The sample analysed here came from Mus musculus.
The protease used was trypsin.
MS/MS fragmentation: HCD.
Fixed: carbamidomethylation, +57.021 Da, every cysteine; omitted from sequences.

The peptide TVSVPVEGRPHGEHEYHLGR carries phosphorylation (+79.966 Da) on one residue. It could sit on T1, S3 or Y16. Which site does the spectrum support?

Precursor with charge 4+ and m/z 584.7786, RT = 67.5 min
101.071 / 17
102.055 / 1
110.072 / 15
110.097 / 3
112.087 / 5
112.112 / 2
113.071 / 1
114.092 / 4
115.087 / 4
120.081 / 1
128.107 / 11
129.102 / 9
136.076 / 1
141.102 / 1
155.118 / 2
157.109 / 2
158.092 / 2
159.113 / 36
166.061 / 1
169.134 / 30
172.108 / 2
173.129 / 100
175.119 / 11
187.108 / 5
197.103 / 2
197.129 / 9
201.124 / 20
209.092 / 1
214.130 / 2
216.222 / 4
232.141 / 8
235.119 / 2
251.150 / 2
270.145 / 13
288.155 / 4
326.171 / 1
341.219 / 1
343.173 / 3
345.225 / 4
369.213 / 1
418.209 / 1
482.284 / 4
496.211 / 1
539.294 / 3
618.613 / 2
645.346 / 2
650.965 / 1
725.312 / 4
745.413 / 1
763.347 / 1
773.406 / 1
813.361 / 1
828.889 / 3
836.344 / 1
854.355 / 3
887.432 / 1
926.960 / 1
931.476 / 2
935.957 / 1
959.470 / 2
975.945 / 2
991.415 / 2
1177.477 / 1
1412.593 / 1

The site turns out to be Y16: TVSVPVEGRPHGEHEY[Phospho]HLGR. The evidence from b3 at 288.155, y5 at 725.312 and y6 at 854.355 fits Y16 and not S3. Localization to Y16 is in line with b2 at 201.124, b3 at 288.155 and y5 at 725.312; localization to T1 is not.

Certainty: 99%
Peak annotations: 175.119 = y1; 232.141 = y2; 345.225 = y3; 482.284 = y4; 725.312 = y5; 854.355 = y6; 991.415 = y7; 496.211 = y7^2; 1177.477 = y9; 201.124 = b2; 288.155 = b3; 157.109 = y1-H2O; 158.092 = y1-NH3; 214.130 = y2-H2O; 836.344 = y6-H2O; 270.145 = b3-H2O; 369.213 = b4-H2O; 173.129 = a2; 159.113 = int VS-CO; 169.134 = int VP-CO; 187.108 = int VS; 197.129 = int VP; 235.119 = int PH; 251.150 = int HL; 326.171 = int PVE; 343.173 = int EGR; 539.294 = int PVEGR; 102.055 = immonium E; 110.072 = immonium H; 112.087 = immonium R-NH3; 136.076 = immonium Y